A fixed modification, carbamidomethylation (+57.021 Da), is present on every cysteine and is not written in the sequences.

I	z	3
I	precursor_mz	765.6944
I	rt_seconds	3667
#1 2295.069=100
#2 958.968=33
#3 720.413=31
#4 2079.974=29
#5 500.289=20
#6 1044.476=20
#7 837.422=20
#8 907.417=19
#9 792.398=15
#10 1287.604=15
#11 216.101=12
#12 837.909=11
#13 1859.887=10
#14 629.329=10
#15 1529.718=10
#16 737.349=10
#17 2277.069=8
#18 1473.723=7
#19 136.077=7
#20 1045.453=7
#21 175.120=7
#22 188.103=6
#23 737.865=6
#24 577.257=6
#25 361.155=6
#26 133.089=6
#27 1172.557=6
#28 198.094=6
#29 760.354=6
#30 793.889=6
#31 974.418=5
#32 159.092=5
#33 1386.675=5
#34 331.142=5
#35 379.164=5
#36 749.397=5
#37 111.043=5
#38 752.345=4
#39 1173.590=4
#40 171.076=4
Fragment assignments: y1+ at 175.120, y4+ at 500.289, y5+ at 629.329, y6+ at 792.398, y7+ at 907.417, y8+ at 1044.476, y9+ at 1172.557, y10+ at 1287.604, y11+ at 1386.675, y12+ at 1473.723, y12++ at 737.349, y13++ at 793.889, y14++ at 837.422, y15+ at 1859.887, y16++ at 958.968, y17+ at 2079.974, b2+ at 216.101, b3+ at 379.164, b13++ at 752.345, b3-H2O+ at 361.155, a2+ at 188.103, precursor+ at 2295.069, int. GWS at 331.142, imm. Y at 136.077, imm. W at 159.092
Hits:
- NTYGWSISVDKHDYEPLDR, probability 99%
Share of listed intensity explained: 76%
Bond coverage: 15 of 18
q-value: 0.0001
Residues the ladder does not order: N1-T2, P16-D18

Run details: Sample details: organism: Hordeum vulgare; strain: Golden Promise; material: embryo; extract: phosphopeptide enrichment (HAMMOC, titania). Enzyme used for proteolysis: trypsin. MS instrument: TripleTOF 5600.